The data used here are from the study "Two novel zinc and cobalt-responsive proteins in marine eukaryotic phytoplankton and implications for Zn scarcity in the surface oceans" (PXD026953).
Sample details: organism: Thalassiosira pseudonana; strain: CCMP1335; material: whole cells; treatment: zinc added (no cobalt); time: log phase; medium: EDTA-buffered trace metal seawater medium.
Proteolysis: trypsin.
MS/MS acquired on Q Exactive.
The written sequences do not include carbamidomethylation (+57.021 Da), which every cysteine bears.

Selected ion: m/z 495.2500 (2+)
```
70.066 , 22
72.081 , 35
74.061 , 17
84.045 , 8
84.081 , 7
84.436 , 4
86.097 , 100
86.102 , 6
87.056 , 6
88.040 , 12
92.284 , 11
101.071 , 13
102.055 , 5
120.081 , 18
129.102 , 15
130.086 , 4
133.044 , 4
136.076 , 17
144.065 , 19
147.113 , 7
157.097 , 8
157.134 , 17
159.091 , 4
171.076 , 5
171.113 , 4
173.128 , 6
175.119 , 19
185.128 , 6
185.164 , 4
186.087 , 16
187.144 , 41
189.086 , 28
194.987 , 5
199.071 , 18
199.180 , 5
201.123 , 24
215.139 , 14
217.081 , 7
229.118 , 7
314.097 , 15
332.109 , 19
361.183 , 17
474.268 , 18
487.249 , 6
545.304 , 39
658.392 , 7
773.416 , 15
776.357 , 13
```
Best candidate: DTDIALGER
Conf.: very high
Alternatives: none in contention
Mods: none
Calculated monoisotopic mass: 988.4825 Da
Matched intensity: 56%
Cleavages seen: 6 of 8
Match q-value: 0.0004
Protein: NADPH nitrite reductase (NIR_1, B8BTJ8)
Protein positions: 258-266
Measured neutral mass: 988.485 Da
Order not fixed by the main ion series: D1-T2, G7-E8
Peak labels: imm. L/I = 86.097; y5 = 545.304; a2 = 189.086; DI-CO internal = 201.123; y1 = 175.119; b3 = 332.109; b2-H2O = 199.071; y4 = 474.268; y3 = 361.183; IA-CO internal = 157.134; imm. T = 74.061; y7 = 773.416; b3-H2O = 314.097; a1 = 88.040; imm. E-H2O = 84.045; b2 = 217.081; y6 = 658.392; DI internal = 229.118; IA internal = 185.128; imm. E = 102.055; LG internal = 171.113